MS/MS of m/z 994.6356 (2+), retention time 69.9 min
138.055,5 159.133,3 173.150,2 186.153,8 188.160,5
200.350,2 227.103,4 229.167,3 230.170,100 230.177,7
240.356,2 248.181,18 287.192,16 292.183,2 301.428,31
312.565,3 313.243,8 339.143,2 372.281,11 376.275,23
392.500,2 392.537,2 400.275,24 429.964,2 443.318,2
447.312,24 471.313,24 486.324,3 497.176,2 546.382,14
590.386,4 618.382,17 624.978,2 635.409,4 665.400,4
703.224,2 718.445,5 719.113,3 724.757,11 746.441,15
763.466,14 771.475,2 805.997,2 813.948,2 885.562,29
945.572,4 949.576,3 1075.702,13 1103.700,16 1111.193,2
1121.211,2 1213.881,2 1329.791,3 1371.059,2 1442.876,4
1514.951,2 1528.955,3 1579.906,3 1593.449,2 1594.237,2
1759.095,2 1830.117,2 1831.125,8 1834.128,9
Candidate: (+229.16)-GIAFQK(+229.16)PEIVAK(+229.16)
Assignment confidence: very strong, 99%
Molecular formula: C85[13C]12H161N18[15N]3O22; Monoisotopic mass: 1987.2439 Da; Error: +6.4 ppm; Intensity explained: 64%; Protein: Laminin subunit alpha-2 (Lama2, Q60675); Location: 1205-1216; Species: Mus musculus; Order not shown by the fragments: P7-E8
Peaks accounted for:
138.055,5(?) 159.133,3(?) 173.150,2(?) 186.153,8(?) 188.160,5(?)
200.350,2(?) 227.103,4(internal-PE) 229.167,3(?) 230.170,100(intact tag) 230.177,7(?)
240.356,2(?) 248.181,18(?) 287.192,16(b1) 292.183,2(?) 301.428,31(?)
312.565,3(?) 313.243,8(?) 339.143,2(?) 372.281,11(a2) 376.275,23(y1)
392.500,2(?) 392.537,2(?) 400.275,24(b2) 429.964,2(?) 443.318,2(a3)
447.312,24(y2) 471.313,24(b3) 486.324,3(internal-QK(+229.16)) 497.176,2(?) 546.382,14(y3)
590.386,4(a4) 618.382,17(b4) 624.978,2(?) 635.409,4(?) 665.400,4(b8^2)
703.224,2(?) 718.445,5(a5) 719.113,3(?) 724.757,11(?) 746.441,15(b5)
763.466,14(?) 771.475,2(b10^2) 805.997,2(?) 813.948,2(?) 885.562,29(y6)
945.572,4(?) 949.576,3(?) 1075.702,13(a6) 1103.700,16(b6) 1111.193,2(?)
1121.211,2(?) 1213.881,2(?) 1329.791,3(b8) 1371.059,2(?) 1442.876,4(b9)
1514.951,2(?) 1528.955,3(?) 1579.906,3(?) 1593.449,2(?) 1594.237,2(?)
1759.095,2(?) 1830.117,2(?) 1831.125,8(?) 1834.128,9(?)

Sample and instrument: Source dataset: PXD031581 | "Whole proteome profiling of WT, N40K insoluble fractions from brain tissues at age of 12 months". This one is from Mus musculus. Experimental condition: run type: fraction series; material: hippocampus; time: 12 months of age; extract: RIPA-insoluble fraction (8 M urea, 2% SDS); tmt mix: wild type and N40K transgenic; fraction: 32. Digestion of the proteins employed trypsin. Recorded with HCD fragmentation (instrument: Q Exactive HF).